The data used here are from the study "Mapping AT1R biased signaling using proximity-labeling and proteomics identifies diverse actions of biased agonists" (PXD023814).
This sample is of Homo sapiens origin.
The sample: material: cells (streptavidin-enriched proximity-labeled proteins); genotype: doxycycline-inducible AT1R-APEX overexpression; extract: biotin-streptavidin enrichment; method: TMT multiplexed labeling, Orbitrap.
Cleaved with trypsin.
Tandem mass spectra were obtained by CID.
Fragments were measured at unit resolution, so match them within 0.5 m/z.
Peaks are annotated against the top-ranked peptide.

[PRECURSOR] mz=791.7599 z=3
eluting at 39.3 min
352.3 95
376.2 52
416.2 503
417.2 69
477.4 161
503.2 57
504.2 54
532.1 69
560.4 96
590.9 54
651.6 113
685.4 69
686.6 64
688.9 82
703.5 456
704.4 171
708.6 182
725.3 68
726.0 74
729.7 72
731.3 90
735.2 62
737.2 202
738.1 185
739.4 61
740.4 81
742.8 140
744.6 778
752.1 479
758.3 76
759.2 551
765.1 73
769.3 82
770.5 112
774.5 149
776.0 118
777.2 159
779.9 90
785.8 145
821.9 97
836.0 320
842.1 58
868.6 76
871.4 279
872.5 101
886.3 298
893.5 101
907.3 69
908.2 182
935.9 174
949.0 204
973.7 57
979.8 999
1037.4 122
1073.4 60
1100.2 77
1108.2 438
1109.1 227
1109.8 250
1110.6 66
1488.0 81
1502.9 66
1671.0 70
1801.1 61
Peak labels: -
Leading candidate: no peptide assigned